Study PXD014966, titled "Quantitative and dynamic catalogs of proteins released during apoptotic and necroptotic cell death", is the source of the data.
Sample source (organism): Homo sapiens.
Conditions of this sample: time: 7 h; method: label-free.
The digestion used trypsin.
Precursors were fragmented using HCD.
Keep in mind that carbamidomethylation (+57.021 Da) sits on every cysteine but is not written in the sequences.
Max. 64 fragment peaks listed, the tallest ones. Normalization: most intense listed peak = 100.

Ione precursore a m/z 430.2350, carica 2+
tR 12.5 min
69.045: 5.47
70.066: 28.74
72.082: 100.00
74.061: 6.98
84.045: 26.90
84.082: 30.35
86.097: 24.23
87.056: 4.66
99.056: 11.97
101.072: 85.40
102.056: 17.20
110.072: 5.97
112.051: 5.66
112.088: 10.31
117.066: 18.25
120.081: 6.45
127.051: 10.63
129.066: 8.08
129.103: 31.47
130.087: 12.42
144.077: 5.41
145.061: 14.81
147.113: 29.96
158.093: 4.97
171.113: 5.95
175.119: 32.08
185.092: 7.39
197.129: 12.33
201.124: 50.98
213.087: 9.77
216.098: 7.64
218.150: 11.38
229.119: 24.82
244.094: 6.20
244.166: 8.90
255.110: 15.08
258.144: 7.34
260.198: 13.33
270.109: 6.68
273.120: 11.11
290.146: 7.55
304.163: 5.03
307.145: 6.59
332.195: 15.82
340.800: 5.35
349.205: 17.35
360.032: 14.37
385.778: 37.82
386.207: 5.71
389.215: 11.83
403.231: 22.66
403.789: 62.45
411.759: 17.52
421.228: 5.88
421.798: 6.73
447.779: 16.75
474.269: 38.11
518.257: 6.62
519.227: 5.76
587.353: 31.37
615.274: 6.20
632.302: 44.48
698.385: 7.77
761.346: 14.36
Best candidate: GSQLAAGQK, 99%
Monoisotopic mass: 858.4559 Da
Precursor error: -0.6 ppm
Intensity explained: 39%
Cleavages seen: 6 of 8
Protein match: Antigen peptide transporter 2 (TAP2, Q03519)
Species: Homo sapiens
Observed mass: 858.455 Da
Residues the ladder does not order: G1-S2, G7-Q8
Fragment matches: y1 (147.113), y3 (332.195), y4 (403.231), y5 (474.269), y6 (587.353), b2 (145.061), b3 (273.120), b4 (386.207), y1-H2O (129.103), y1-NH3 (130.087), y2-NH3 (258.144), y7-NH3 (698.385), b2-H2O (127.051), b3-H2O (255.110), a2 (117.066), precursor-H2O++ (421.228), immonium Q-NH3 (84.045), immonium K-NH3 (84.082), immonium L/I (86.097), immonium Q (101.072)